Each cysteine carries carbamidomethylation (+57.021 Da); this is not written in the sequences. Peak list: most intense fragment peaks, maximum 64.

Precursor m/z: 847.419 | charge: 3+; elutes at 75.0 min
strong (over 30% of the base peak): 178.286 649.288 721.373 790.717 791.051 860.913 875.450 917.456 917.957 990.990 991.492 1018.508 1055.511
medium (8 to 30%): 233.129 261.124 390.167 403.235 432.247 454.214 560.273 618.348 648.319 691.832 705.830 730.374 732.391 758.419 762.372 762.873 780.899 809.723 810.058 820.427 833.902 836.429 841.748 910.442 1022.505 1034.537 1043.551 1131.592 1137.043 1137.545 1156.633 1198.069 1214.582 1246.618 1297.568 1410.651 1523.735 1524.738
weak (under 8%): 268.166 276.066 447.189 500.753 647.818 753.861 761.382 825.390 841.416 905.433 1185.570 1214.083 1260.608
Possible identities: {"LGPYEFICTGRPDE(+14.02)GIPAVCFK": "strong"}
Formula: C115H174N28O33S2 | Intensity explained: 59% | Backbone bonds with an ion: 14 of 21 | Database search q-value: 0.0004
Peaks accounted for:
268.166,b3
390.167,internal-PYE
447.189,internal-GPYE
454.214,y3
560.273,b5
647.818,b11++
648.319,b11++ isotope
721.373,y6
730.374,y13++
753.861,b13++
780.899,y14++
790.717,y20+++
791.051,y20+++ isotope
809.723,y21+++
810.058,y21+++ isotope
820.427,b7
825.390,b14++
841.416,precursor-H2O+++
841.748,precursor-NH3+++
860.913,y15++
910.442,b16++
917.456,y16++
917.957,y16++ isotope
990.990,y17++
991.492,y17++ isotope
1034.537,y9
1055.511,y18++
1137.043,y19++
1137.545,y19++ isotope
1185.570,y20++
1214.083,y21++
1214.582,y21++ isotope
1246.618,y11

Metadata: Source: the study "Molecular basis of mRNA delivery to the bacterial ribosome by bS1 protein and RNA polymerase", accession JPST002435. The biological source of the sample is Escherichia coli. The digestion used trypsin. The spectra come from Orbitrap Fusion Lumos, and fragmentation was by HCD.